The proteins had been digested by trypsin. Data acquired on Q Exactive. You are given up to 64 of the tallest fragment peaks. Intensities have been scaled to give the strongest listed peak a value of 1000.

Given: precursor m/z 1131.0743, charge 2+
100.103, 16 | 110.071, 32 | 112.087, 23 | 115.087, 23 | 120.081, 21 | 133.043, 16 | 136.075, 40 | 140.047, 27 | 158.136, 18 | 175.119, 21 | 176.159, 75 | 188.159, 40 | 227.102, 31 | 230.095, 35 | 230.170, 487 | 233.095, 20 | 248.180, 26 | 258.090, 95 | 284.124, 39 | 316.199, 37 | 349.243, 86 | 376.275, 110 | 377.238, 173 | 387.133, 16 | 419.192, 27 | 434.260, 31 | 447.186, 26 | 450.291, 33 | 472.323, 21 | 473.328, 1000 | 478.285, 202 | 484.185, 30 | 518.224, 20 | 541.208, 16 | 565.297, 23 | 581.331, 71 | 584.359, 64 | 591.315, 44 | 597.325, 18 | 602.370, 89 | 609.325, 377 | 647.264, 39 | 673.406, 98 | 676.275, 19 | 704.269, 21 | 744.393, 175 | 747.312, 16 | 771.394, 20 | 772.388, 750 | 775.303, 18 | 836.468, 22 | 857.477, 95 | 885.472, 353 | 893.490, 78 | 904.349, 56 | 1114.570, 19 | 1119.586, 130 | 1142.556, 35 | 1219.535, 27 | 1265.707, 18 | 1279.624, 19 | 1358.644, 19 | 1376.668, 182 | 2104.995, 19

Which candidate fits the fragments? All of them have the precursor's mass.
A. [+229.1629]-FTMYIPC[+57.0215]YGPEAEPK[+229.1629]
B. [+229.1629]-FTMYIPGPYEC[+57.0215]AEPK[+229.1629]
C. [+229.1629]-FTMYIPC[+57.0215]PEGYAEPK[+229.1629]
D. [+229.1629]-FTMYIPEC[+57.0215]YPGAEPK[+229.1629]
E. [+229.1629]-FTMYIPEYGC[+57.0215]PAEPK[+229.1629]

Answer: C
Matched b and y ions: 13 for A, 11 for B, 15 for C, 11 for D and 11 for E.

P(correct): 99%
Explained peaks: y1 = 376.28 | y2 = 473.33 | y3 = 602.37 | y4 = 673.41 | y5 = 836.47 | y6 = 893.49 | y8 = 1119.59 | y9 = 1279.62 | y10 = 1376.67 | b1 = 377.24 | b2 = 478.29 | b3 = 609.33 | b4 = 772.39 | b5 = 885.47 | b7 = 1142.56 | y3-H2O = 584.36 | b3-H2O = 591.32 | a1 = 349.24 | a2 = 450.29 | a3 = 581.33 | a4 = 744.39 | a5 = 857.48 | internal PE = 227.10 | internal PC[+57.0215]-CO = 230.10 | internal TM = 233.10 | internal PC[+57.0215] = 258.09 | internal PEG = 284.12 | internal C[+57.0215]PE = 387.13 | internal PEGY = 447.19 | internal PC[+57.0215]PE = 484.19 | internal PEGYA = 518.22 | internal PC[+57.0215]PEG = 541.21 | internal PEGYAE = 647.26 | internal PC[+57.0215]PEGY = 704.27 | immonium F = 120.08 | immonium C(cam) = 133.04 | immonium Y = 136.08 | whole tag = 230.17